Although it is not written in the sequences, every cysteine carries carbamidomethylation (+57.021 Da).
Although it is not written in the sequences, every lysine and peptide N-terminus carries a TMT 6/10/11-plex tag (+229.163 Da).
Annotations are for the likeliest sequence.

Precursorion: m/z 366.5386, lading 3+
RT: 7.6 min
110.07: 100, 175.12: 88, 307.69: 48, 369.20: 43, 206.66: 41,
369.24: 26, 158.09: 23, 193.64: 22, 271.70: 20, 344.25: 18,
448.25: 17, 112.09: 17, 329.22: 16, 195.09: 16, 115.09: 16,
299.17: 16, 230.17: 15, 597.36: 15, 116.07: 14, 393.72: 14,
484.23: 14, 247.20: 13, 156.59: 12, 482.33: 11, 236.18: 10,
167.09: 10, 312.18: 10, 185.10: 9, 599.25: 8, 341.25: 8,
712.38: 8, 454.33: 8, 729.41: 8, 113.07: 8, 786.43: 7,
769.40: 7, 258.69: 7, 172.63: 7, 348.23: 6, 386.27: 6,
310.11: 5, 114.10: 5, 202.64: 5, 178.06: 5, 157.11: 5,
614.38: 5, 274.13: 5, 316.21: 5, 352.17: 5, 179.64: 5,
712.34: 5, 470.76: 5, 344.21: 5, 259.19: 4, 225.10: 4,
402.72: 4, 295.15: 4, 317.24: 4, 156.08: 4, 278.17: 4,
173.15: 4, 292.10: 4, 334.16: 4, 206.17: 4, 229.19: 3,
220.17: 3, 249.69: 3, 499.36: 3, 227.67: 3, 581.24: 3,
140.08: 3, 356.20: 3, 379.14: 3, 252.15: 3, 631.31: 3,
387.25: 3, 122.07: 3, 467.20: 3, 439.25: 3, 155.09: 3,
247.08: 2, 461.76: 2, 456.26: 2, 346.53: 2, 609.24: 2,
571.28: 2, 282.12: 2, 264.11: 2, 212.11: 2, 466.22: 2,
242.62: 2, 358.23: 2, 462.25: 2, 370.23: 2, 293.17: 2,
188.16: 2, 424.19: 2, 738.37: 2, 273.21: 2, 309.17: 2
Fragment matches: {"y1 +R": 175.12, "y2 +H": 312.18, "y2++": 156.59, "y3 +G": 369.20, "y3++": 185.10, "y4 +D": 484.23, "y4++": 242.62, "y5 +D": 599.25, "y6 +I": 712.34, "b1 +R": 386.27, "b1++": 193.64, "b2 +I": 499.36, "b3 +D": 614.38, "b3++": 307.69, "b4 +D": 729.41, "b5 +G": 786.43, "b5++": 393.72, "b6++ +H": 462.25, "y1-H2O": 157.11, "y1-NH3": 158.09, "y2-NH3": 295.15, "y3-NH3": 352.17, "y4-H2O": 466.22, "y4-NH3": 467.20, "y5-H2O": 581.24, "b2-NH3": 482.33, "b3-NH3": 597.36, "b4-NH3": 712.38, "b4-H2O++": 356.20, "b5-NH3": 769.40, "int(GH-CO)": 167.09, "int(GH)": 195.09, "int(DGH)": 310.11, "imm(H)": 110.07, "imm(R-NH3)": 112.09, "tag ion": 230.17}
Peptide: RIDDGHR
Certainty: probable, 85%
Other possibilities: none of these (unlikely, 15%)
Mods: only the fixed ones | Elemental formula: C42[13C]4H77N16[15N]O14 | Explained intensity: 58%

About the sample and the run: The sample material stems from Homo sapiens. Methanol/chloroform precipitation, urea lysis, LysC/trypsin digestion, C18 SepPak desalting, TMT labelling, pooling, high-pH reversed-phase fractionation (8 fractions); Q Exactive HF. Recorded for this sample: run type: fraction series; material: cells; fraction: 2. The protein sample was treated with trypsin for digestion. Setup: Q Exactive HF, HCD.